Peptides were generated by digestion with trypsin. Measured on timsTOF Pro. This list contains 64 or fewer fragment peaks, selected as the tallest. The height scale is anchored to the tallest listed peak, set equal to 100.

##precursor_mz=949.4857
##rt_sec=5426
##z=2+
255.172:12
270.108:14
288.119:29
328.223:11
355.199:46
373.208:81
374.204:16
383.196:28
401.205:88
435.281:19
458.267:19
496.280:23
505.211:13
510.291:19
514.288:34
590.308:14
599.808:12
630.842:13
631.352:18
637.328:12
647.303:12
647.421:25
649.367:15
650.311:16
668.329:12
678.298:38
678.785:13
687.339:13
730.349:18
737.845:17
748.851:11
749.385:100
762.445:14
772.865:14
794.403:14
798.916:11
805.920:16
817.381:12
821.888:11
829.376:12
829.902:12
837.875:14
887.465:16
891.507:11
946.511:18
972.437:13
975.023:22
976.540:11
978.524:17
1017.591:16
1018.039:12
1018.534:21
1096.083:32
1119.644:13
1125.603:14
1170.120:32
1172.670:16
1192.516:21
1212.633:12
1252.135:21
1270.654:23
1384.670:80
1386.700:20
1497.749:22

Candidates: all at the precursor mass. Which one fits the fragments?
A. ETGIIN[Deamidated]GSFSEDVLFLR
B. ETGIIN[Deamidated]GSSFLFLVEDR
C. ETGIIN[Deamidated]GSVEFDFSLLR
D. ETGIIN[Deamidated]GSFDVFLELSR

A, which is ETGIIN[Deamidated]GSFSEDVLFLR. The counts of b and y ions that match are 13 for A, 11 for B, 9 for C and 10 for D.

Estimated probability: 0.95
Ions assigned:
647.421  y5
762.445  y6
891.507  y7
978.524  y8
1125.603  y9
1212.633  y10
1384.670  y12
1497.749  y13
749.385  y13^2
805.920  y14^2
288.119  b3
401.205  b4
514.288  b5
270.108  b3-H2O
383.196  b4-H2O
496.280  b5-H2O
668.329  b7-H2O
373.208  a4